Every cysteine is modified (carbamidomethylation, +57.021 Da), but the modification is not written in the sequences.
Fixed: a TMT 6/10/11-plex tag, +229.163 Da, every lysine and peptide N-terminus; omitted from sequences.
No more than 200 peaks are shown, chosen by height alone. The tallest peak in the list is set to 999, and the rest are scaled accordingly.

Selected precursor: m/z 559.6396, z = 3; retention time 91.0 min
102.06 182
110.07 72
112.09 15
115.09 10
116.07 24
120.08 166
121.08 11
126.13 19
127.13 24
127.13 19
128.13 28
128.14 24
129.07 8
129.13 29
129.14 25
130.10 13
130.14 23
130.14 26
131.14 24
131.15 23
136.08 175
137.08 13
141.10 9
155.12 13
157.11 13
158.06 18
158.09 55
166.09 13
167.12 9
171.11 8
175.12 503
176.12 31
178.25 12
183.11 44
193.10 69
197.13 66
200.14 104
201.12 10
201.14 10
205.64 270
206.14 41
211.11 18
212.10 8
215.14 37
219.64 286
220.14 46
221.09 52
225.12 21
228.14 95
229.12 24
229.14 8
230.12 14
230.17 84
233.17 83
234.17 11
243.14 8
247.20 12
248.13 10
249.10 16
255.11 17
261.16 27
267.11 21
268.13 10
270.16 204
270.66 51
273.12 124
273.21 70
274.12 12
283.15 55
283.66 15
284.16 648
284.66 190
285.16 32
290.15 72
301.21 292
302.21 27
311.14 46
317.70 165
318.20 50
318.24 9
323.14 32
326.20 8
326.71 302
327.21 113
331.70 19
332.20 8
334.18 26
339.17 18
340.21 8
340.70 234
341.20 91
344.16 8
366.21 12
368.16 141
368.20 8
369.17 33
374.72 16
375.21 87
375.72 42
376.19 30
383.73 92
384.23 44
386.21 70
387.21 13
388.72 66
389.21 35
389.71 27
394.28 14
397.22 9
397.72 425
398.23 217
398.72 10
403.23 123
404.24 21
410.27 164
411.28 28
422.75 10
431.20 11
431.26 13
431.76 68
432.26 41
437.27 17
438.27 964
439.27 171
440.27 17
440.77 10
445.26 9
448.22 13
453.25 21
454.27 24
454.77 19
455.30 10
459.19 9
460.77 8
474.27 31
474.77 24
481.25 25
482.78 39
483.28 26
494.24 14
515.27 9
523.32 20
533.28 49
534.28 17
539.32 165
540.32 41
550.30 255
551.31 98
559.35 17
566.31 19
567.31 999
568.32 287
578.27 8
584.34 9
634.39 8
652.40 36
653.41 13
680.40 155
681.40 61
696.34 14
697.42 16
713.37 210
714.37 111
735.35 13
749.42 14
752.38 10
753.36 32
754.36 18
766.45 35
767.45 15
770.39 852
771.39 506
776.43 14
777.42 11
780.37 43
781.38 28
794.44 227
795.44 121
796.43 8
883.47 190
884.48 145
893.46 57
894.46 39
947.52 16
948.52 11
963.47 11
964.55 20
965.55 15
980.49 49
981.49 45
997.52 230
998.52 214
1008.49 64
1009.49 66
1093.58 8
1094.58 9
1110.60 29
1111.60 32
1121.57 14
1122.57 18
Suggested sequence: AHEINIGYFIDR
How sure: 0.99
Runners-up: none in contention
Modifications: only the fixed ones
Formula: C74[13C]4H118N19[15N]O21
Theoretical neutral mass: 1675.8885 Da
Bond coverage: 11 of 11
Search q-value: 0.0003
Taxon: Desulfitobacterium hafniense
Observed mass: 1675.897 Da
Residues the ladder does not order: none
Fragment assignments: b3 at 567.31, b2 at 438.27, y6 at 770.39, b3^2 at 284.16, y6 M+1 at 771.39, y1 at 175.12, b5^2 at 397.72, b1 at 301.21, b3 M+1 at 568.32, b2^2 at 219.64, y4 at 550.30, b4^2 at 340.70, y8 at 997.52, b5 at 794.44, b5^2 M+1 at 398.23, y8 M+1 at 998.52, y5 at 713.37, b3^2 M+1 at 284.66, y7 at 883.47, immonium E at 102.06, immonium Y at 136.08, b2 M+1 at 439.27, immonium F at 120.08, a3 at 539.32, a2 at 410.27, b4 at 680.40, y7 M+1 at 884.48, internal GYF at 368.16, y2-17 at 273.12, y3 at 403.23, b5 M+1 at 795.44, y5 M+1 at 714.37, internal IN-28 at 200.14, y4 M+1 at 551.31, internal IN at 228.14, b4^2 M+1 at 341.20, cleaved tag at 230.17, internal FI-28 at 233.17, immonium H at 110.07, y2 at 290.15, y3-17 at 386.21, a1 at 273.21, internal GY-28 at 193.10, b5-18^2 at 388.72, b4 M+1 at 681.40, internal YF-28 at 283.15, y1-17 at 158.09, internal GY at 221.09, y4-17 at 533.28, y8-17 at 980.49, internal YF at 311.14, b2^2 M+1 at 220.14, y8-17 M+1 at 981.49, a3 M+1 at 540.32, b7^2 at 482.78, internal EI-28 at 215.14, a4 at 652.40, a5 at 766.45, b5-17^2 at 389.21, internal GYF M+1 at 369.17, internal NIG at 285.16, y9 M+1 at 1111.60, y6-17 at 753.36, b7-17^2 at 474.27, y1 M+1 at 176.12, internal FID at 376.19, reporter ion at 129.13, y9 at 1110.60, reporter ion at 128.13, a2 M+1 at 411.28, internal FI at 261.16, b5-17^2 M+1 at 389.71, b1 M+1 at 302.21, internal IGY at 334.18, reporter ion at 130.14, b7^2 M+1 at 483.28, internal IGYF at 481.25, reporter ion at 129.14, reporter ion at 131.14, b7-17^2 M+1 at 474.77, reporter ion at 128.14, internal ID at 229.12, b6^2 at 454.27, reporter ion at 127.13, reporter ion at 131.15, reporter ion at 130.14, y3 M+1 at 404.24, internal HE at 267.11, internal EI-18 at 225.12, b7 at 964.55, reporter ion at 127.13, b4-18^2 at 331.70, b6^2 M+1 at 454.77, reporter ion at 126.13, y6-17 M+1 at 754.36, y4-17 M+1 at 534.28, b7-17 at 947.52, internal HE-18 at 249.10, b7 M+1 at 965.55, a5 M+1 at 767.45, immonium R-17 at 112.09, internal HEIN at 494.24, b5-18 at 776.43, y5-17 at 696.34, internal NIGY at 448.22, a4 M+1 at 653.41, y1-18 at 157.11, y3-17 M+1 at 387.21, immonium Y M+1 at 137.08, y2-17 M+1 at 274.12, internal FI-28 M+1 at 234.17, immonium F M+1 at 121.08, b7-17 M+1 at 948.52, b5-17 at 777.42, internal ID-28 at 201.12, internal IN-28 M+1 at 201.14, y6-18 at 752.38, b6-18^2 at 445.26, y9-17 M+1 at 1094.58, b4-18^2 M+1 at 332.20, internal EI at 243.14, internal IG at 171.11, internal IN M+1 at 229.14, y9-17 at 1093.58

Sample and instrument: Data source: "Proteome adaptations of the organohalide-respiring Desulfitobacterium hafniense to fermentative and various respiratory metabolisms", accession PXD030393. Organism: Desulfitobacterium hafniense DCB-2. The sample: strain: DCB-2; material: cells; extract: OFF-Gel peptide fraction; fraction: 05. The protease here was trypsin. The measurements used Orbitrap Fusion Lumos as the mass spectrometer and HCD for fragmentation.